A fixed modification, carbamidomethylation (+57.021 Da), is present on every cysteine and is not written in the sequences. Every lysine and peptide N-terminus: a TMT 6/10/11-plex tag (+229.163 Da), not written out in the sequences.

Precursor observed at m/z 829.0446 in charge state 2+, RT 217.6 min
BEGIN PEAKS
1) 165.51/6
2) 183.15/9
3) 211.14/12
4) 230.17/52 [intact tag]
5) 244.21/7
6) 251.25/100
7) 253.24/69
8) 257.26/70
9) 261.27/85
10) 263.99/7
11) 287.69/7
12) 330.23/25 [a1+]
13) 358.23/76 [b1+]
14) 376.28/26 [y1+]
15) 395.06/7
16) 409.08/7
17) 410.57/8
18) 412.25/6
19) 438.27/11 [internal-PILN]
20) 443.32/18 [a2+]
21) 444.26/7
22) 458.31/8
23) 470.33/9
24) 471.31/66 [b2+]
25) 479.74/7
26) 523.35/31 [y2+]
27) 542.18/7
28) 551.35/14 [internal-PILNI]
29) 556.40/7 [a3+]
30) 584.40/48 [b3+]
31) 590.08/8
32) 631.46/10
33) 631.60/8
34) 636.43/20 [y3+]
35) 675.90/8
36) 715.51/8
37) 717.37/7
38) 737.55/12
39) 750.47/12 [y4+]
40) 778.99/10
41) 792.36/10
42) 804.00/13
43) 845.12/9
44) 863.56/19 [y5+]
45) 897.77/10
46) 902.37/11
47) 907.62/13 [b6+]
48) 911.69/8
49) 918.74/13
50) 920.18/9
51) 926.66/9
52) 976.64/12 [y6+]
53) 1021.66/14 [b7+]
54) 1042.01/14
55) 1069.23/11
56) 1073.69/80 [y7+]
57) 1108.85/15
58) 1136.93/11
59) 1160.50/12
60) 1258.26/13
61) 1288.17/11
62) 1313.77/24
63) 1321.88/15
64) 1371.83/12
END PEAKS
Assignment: QILPILNIFK
Certainty: 0.99
Elemental formula: C75[13C]8H139N15[15N]2O17
Calculated mass: 1656.0744 Da
Precursor mass error: +0.2 ppm
Bond coverage: 9 of 9
Protein match: Uncharacterized protein (MGAL_10B018108, A0A8B6ES13)
Location: 187-196
Observed mass: 1656.075 Da
Order taken from the database: none

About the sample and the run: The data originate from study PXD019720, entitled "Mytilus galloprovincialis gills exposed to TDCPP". Sampled organism(s): Mytilus galloprovincialis. Recorded for this sample: run type: fraction series; material: gills; mixed conditions: control, solvent control (acetone) and TDCPP 10 µg/L at 7 and 28 days; extract: high pH reversed-phase peptide fraction; fraction: fraction 8. Peptides were produced with trypsin as the protease. The instrument used was LTQ Orbitrap Elite.